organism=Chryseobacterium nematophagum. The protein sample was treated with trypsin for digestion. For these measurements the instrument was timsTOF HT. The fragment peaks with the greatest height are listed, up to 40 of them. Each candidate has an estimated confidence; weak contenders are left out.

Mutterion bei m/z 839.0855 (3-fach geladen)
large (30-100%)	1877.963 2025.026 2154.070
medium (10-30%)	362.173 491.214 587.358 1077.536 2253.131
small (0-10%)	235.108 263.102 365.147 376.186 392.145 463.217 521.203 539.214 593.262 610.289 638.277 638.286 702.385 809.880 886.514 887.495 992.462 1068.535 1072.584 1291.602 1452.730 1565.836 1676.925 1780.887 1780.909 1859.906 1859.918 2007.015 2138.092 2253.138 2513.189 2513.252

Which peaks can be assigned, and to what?
587.358,y5
702.385,y6
886.514,y8
1072.584,y9
1452.730,y12
1780.909,y15
1877.963,y16
2025.026,y17
2154.070,y18
1077.536,y18++
2253.138,y19
263.102,b2
362.173,b3
491.214,b4
638.286,b5
2007.015,y17-H2O
1068.535,y18-H2O++
235.108,a2
463.217,a4
610.289,a5
376.186,int FVE

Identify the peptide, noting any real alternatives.
DFVEFPSQINEHWALDPMVLK - high

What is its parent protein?
Dipeptidyl carboxypeptidase (D1632_05040, A0A3M7LCQ5), residues 527 to 547.

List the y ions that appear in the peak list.
y5, y6, y8, y9, y12, y15, y16, y17, y18 and y19.

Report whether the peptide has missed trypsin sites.
The peptide contains none.